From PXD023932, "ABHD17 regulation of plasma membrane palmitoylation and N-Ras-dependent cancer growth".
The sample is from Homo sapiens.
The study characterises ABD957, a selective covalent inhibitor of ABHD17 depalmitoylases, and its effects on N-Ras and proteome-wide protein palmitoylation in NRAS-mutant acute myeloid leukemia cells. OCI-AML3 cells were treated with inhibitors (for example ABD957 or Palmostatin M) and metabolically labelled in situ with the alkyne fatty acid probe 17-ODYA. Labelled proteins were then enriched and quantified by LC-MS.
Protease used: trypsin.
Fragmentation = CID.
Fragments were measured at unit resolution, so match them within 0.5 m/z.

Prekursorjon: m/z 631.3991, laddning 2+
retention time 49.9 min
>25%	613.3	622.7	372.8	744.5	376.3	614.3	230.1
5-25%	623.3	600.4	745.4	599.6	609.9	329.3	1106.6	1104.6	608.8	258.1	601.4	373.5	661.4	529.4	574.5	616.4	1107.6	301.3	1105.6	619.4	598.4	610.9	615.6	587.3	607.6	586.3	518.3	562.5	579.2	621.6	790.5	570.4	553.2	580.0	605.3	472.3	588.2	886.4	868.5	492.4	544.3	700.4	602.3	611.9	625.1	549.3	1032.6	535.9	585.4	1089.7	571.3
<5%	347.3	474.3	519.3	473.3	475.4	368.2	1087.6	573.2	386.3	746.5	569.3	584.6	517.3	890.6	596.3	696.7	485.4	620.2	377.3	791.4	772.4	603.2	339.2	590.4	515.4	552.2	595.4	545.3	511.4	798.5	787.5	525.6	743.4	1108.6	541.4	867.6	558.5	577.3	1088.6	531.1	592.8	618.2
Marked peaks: 376.3 is y(1)+, 377.3 is y(1)+ iso1, 472.3 is b(2)+, 562.5 is y(3)+, 574.5 is y(6)++, 622.7 is precursor-H2O++, 661.4 is y(4)+, 700.4 is b(4)+, 772.4 is y(5)-H2O+, 787.5 is b(5)+, 790.5 is y(5)+, 791.4 is y(5)+ iso1, 868.5 is b(6)-H2O+, 886.4 is b(6)+
Rank 1: NK(+229.16)EVSVK(+229.16) (probable)
Modifications: a TMT 6/10/11-plex tag on K2 and a TMT 6/10/11-plex tag on K7
Explained intensity: 17%
Bonds covered: 6 of 6
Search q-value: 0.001
Protein match: T-cell surface glycoprotein CD4 (CD4, P01730)
Protein positions: 258-264
Neutral mass: 1260.784 Da